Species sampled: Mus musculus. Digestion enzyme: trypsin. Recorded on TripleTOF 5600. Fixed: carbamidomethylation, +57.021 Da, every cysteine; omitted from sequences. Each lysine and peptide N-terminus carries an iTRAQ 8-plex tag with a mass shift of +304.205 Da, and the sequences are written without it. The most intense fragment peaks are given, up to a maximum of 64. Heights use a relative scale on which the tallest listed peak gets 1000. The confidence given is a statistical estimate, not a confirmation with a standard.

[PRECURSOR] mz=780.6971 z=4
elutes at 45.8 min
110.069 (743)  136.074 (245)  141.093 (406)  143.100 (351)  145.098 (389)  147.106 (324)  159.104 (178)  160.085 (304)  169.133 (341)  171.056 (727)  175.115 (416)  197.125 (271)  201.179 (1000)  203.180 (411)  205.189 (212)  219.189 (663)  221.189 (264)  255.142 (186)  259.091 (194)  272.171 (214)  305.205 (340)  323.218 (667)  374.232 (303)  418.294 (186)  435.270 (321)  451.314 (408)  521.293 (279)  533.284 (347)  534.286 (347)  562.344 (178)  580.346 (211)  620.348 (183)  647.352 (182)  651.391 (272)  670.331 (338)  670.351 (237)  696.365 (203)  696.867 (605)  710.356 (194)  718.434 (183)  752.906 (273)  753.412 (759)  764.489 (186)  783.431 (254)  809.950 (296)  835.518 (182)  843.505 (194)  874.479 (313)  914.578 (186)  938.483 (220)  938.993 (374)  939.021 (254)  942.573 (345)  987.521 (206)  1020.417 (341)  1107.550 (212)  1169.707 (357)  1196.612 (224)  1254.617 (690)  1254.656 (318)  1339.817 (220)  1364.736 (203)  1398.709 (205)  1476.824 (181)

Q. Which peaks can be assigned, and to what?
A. 451.31 -> y1 +K | 651.39 -> y3 +AE | 764.49 -> y4 +L | 835.52 -> y5 +A | 718.43 -> b3 +AWR | 534.29 -> b6(2+) +HPD | 1196.61 -> b7 +E | 696.87 -> b9(2+) +PV | 753.41 -> b10(2+) +L | 809.95 -> b11(2+) +L | 874.48 -> b12(2+) +E | 938.99 -> b13(2+) +E | 987.52 -> b14(2+) +P | 562.34 -> y2-H2O | 374.23 -> y4-NH3(2+) | 110.07 -> imm(H)

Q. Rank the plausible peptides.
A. AWRHPDEPVLLEEPVVLALAEK (99%)

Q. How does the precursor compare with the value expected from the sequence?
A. Theoretical m/z = 780.6983, thus error = -1.5 ppm.